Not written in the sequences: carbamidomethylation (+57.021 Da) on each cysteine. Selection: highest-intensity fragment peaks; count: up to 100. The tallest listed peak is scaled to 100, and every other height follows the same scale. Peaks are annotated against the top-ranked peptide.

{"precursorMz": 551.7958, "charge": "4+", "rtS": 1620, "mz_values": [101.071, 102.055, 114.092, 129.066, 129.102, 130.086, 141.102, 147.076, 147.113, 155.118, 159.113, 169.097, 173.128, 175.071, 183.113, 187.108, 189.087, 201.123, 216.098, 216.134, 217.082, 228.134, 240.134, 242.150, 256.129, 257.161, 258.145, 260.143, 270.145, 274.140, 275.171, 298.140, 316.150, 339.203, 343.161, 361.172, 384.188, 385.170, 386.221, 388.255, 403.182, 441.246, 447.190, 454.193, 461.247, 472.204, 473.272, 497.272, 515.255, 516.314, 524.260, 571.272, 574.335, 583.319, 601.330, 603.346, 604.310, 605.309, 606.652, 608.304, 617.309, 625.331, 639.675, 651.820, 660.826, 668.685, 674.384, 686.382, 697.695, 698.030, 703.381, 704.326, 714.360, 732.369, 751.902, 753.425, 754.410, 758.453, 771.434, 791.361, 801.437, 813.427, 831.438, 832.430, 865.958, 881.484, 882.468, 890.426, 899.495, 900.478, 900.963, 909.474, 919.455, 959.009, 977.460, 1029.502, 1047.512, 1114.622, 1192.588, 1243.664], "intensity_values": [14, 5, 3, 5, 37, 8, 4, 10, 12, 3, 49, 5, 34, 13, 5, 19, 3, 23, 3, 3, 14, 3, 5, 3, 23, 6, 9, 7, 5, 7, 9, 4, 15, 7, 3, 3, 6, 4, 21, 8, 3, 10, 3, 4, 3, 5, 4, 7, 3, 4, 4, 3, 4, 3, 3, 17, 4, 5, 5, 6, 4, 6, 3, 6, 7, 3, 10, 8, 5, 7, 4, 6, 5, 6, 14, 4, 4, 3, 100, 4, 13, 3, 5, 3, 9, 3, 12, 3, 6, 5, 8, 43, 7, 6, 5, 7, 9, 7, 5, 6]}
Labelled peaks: y1 +K (147.113), y2 +Q (275.171), y3 +L (388.255), y4 +Q (516.314), y5 +S (603.346), y6 +A (674.384), y7 +P (771.434), y7++ (386.221), y8 +Q (899.495), y10 +SK (1114.622), y11 +E (1243.664), y12++ +K (686.382), y13++ +M (751.902), y14++ +V (801.437), y15++ +E (865.958), y16++ +S (909.474), y16+++ (606.652), y17++ +V (959.009), y17+++ (639.675), y18+++ +S (668.685), y19+++ +S (697.695), b2 +IS (201.123), y1-H2O (129.102), y1-NH3 (130.086), y2-H2O (257.161), y2-NH3 (258.145), y7-H2O (753.425), y7-NH3 (754.410), y8-H2O (881.484), y8-NH3 (882.468), y8-H2O++ (441.246), y16-NH3++ (900.963), b2-H2O (183.113), b3-H2O (270.145), a2 (173.128), internal PA-CO (141.102), internal SS-CO (147.076), internal SV-CO (159.113), internal PA (169.097), internal SS (175.071), internal SV (187.108), internal SE-CO (189.087), internal SQ (216.098), internal SK (216.134), internal SE (217.082), internal QL (242.150), internal PAS (256.129), internal MK (260.143), internal SSV (274.140), internal VSE-H2O (298.140), internal VSE (316.150), internal SSVS (361.172), internal QPAS (384.188), internal SVSE (403.182), internal SEVM (447.190), internal KESK (473.272), internal PASQL (497.272), internal PASQLQ (625.331), Imm-Q (101.071), Imm-E (102.055), y19+++ 13C (698.030)
Potential peptides:
#1 ISSVSEVMKESKQPASQLQK (firm, 99%)
Mods: none | Elemental formula: C93H162N26O33S | Matched intensity: 80% | Backbone bonds with an ion: 18 of 19 | Protein match: MICOS complex subunit MIC60 (IMMT, Q16891) | Position in protein: 111-130 | Species: Homo sapiens | Neutral mass: 2203.154 Da

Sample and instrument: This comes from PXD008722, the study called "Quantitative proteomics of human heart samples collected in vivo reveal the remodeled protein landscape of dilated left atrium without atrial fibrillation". Taxonomy: Homo sapiens. Proteins were subjected to digestion with trypsin. Instrument: Q Exactive, HCD.